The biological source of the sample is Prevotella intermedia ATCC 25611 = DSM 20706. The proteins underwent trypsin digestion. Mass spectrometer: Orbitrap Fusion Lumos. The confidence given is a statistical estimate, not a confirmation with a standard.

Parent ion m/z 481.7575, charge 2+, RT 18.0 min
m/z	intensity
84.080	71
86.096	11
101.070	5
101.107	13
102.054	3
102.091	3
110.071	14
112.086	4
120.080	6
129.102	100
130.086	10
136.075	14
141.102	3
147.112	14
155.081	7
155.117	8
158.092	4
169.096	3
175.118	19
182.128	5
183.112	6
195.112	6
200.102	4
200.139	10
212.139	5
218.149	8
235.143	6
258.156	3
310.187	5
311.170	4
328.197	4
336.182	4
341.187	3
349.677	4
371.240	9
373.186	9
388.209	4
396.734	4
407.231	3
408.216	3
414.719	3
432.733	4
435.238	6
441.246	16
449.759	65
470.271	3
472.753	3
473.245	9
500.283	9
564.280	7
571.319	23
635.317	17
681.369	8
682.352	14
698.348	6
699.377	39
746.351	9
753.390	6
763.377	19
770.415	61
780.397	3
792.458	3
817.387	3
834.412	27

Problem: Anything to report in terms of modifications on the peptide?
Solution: Yes. Present: oxidation on M7.

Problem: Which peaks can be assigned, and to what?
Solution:
84.080  immonium K-NH3
86.096  immonium L/I
101.070  immonium Q
101.107  a1+
102.054  immonium E
112.086  immonium R-NH3
158.092  y1-NH3+
175.118  y1+
182.128  b2-H2O+
183.112  b2-NH3+
200.139  b2+
258.156  y2-CH4SO+
310.187  b3-H2O+
311.170  b3-NH3+
328.197  b3+
371.240  y3-CH4SO+
373.186  y6-H2O++
435.238  y3+
449.759  p-CH4SO++
472.753  p-H2O++
473.245  p-NH3++
500.283  y4-CH4SO+
564.280  y4+
571.319  y5-CH4SO+
635.317  y5+
699.377  y6-CH4SO+
746.351  y6-NH3+
763.377  y6+
770.415  y7-CH4SO+
817.387  y7-NH3+
834.412  y7+

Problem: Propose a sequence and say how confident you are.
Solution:
- KAQAELM[Oxidation]R (very strong)